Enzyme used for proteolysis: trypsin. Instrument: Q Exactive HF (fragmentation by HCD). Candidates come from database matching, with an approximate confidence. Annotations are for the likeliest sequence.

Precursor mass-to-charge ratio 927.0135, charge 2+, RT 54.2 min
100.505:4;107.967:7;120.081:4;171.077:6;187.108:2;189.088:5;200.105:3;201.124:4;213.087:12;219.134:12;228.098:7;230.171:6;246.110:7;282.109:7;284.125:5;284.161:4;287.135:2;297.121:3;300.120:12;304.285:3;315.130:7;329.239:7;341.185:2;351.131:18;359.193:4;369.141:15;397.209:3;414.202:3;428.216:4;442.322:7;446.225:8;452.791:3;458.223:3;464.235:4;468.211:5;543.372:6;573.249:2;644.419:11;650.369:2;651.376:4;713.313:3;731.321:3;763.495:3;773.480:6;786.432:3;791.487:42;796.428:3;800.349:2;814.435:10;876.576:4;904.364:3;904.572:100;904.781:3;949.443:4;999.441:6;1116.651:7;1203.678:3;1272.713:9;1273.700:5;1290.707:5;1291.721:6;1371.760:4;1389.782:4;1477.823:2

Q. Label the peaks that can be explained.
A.
219.134,y2+
464.235,y5+
949.443,y10+
329.239,b1+
442.322,b2+
543.372,b3+
644.419,b4+
791.487,b5+
904.572,b6+
1116.651,b8+
1203.678,b9+
1290.707,b10+
1389.782,b11+
201.124,y2-H2O+
359.193,y4-H2O+
446.225,y5-H2O+
773.480,b5-H2O+
1272.713,b10-H2O+
1371.760,b11-H2O+
763.495,a5+
876.576,a6+
171.077,int(TS-H2O)
187.108,int(SV)
189.088,int(TS)
213.087,int(PD)
228.098,int(SGT-H2O)
246.110,int(SGT)
282.109,int(PDS-H2O)
300.120,int(PDS)
573.249,int(PDSSVS)
120.081,immonium F
230.171,tag ion
1291.721,b10+ iso1

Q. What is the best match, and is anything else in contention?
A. [TMT6plex]-VLTTFLPDSSVSGTSL - confident, 99%

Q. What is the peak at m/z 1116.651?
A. Ion: b8+. m/z: 1116.651. Corresponds to the first 8 residues (VLTTFLPD), charge 1+.

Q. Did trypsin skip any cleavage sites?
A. None.

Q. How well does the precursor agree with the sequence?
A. The expected m/z is 927.0089, making the error +5.0 ppm.